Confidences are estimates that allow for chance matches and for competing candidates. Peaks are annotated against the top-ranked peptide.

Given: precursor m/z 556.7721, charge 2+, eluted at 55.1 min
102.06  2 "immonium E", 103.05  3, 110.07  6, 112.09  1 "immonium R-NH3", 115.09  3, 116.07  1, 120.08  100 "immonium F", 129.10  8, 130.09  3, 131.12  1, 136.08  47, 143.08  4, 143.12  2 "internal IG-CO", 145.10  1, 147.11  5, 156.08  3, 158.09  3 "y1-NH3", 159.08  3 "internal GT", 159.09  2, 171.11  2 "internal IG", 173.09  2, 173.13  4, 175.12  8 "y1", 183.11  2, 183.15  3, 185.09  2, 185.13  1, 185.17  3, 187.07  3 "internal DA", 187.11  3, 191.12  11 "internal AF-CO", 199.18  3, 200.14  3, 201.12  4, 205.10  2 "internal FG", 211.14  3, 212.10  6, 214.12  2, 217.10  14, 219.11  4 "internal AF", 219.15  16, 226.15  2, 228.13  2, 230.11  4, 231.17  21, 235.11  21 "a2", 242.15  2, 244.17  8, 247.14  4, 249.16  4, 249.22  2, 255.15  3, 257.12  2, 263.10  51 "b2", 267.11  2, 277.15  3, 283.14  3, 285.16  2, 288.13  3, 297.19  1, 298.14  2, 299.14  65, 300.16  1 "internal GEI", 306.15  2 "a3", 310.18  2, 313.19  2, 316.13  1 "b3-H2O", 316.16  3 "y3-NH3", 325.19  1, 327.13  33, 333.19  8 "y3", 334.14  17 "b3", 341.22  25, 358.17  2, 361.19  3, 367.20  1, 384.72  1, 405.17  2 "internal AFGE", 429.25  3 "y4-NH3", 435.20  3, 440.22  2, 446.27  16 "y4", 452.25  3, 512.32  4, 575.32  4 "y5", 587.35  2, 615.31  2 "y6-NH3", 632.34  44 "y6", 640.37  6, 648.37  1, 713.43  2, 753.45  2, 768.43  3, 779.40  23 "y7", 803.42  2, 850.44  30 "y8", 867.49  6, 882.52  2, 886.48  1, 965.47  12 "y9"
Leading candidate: FDAFGEIGTR, probability 0.99
Chemical formula: C50H73N13O16
Monoisotopic mass: 1111.5298 Da
Error: -0.2 ppm
Intensity explained: 49%
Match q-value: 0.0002
Source protein: Epidermal growth factor receptor pathway substrate clone 15, isoform A (Eps-15, Q9W111)
Location: 957-966
Species: Drosophila melanogaster
Peptide ends: one end was not made by the enzyme
Order taken from the database: G8-T9

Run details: Organism: Drosophila melanogaster. Digestion: trypsin. Acquisition: HCD on Q Exactive.